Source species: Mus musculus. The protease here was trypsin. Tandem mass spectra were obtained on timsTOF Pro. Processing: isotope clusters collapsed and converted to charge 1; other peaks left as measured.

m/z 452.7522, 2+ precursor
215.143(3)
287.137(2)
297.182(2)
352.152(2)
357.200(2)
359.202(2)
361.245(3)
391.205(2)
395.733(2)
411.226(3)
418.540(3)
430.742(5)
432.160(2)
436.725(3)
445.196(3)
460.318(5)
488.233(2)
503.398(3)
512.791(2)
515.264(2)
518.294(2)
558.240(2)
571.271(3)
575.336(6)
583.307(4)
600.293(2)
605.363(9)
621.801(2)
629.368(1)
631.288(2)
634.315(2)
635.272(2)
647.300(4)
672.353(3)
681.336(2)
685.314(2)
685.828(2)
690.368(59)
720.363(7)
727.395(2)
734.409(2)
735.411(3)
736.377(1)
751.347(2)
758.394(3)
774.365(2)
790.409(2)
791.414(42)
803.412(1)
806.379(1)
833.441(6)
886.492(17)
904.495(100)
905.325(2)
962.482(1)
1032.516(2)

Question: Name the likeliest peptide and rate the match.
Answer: LTDDVK[hydroxyisobutyryl]K
Reliability: probable

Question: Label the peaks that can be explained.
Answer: y2 = 361.245 | y3 = 460.318 | y4 = 575.336 | y5 = 690.368 | y6 = 791.414 | b4 = 445.196 | b6 = 758.394 | y5-18 = 672.353 | parent = 904.495

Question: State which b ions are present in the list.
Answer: b4 and b6.